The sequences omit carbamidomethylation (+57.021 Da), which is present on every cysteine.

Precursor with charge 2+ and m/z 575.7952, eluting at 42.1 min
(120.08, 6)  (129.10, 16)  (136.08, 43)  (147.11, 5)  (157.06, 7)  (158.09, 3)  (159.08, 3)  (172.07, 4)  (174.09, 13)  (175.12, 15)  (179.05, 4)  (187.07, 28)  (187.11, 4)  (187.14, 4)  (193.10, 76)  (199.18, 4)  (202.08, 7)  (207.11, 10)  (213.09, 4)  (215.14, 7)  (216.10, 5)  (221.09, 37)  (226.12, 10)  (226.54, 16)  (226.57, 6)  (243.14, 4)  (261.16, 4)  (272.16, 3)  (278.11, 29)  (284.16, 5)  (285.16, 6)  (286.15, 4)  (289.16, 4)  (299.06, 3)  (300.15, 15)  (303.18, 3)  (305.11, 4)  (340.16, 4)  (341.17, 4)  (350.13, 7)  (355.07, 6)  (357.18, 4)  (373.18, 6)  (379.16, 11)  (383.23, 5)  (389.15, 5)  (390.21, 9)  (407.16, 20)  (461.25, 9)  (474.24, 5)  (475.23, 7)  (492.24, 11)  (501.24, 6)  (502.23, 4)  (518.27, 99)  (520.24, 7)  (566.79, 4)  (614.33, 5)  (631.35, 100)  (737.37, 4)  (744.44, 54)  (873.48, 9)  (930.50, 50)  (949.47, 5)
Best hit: GYGEIIGASQR
Estimated confidence: 0.99
Modifications: none | Formula: C49H79N15O17 | Precursor error: -1.7 ppm | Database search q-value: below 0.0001 | Source protein: Asparagine--tRNA ligase (asnS, H9UDQ9) | Organism: Fervidobacterium pennivorans
Peak assignments:
(120.08, 6)[?]  (129.10, 16)[?]  (136.08, 43)[imm(Y)]  (147.11, 5)[?]  (157.06, 7)[?]  (158.09, 3)[y1-NH3]  (159.08, 3)[internal-AS]  (172.07, 4)[?]  (174.09, 13)[?]  (175.12, 15)[y1]  (179.05, 4)[?]  (187.07, 28)[internal-GE]  (187.11, 4)[?]  (187.14, 4)[?]  (193.10, 76)[a2]  (199.18, 4)[?]  (202.08, 7)[?]  (207.11, 10)[?]  (213.09, 4)[?]  (215.14, 7)[?]  (216.10, 5)[internal-SQ]  (221.09, 37)[b2]  (226.12, 10)[?]  (226.54, 16)[?]  (226.57, 6)[?]  (243.14, 4)[?]  (261.16, 4)[?]  (272.16, 3)[?]  (278.11, 29)[b3]  (284.16, 5)[?]  (285.16, 6)[?]  (286.15, 4)[y2-NH3]  (289.16, 4)[?]  (299.06, 3)[?]  (300.15, 15)[internal-GEI]  (303.18, 3)[y2]  (305.11, 4)[?]  (340.16, 4)[?]  (341.17, 4)[?]  (350.13, 7)[internal-YGE]  (355.07, 6)[?]  (357.18, 4)[?]  (373.18, 6)[y3-NH3]  (379.16, 11)[a4]  (383.23, 5)[?]  (389.15, 5)[b4-H2O]  (390.21, 9)[y3]  (407.16, 20)[b4]  (461.25, 9)[y4]  (474.24, 5)[?]  (475.23, 7)[?]  (492.24, 11)[a5]  (501.24, 6)[y5-NH3]  (502.23, 4)[b5-H2O]  (518.27, 99)[y5]  (520.24, 7)[b5]  (566.79, 4)[prec-H2O²⁺]  (614.33, 5)[y6-NH3]  (631.35, 100)[y6]  (737.37, 4)[?]  (744.44, 54)[y7]  (873.48, 9)[y8]  (930.50, 50)[y9]  (949.47, 5)[?]

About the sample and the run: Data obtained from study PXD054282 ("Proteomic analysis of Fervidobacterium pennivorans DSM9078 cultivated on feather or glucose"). Organism: Fervidobacterium pennivorans DSM 9078. Enzyme: trypsin. Data acquired on Orbitrap Exploris 480.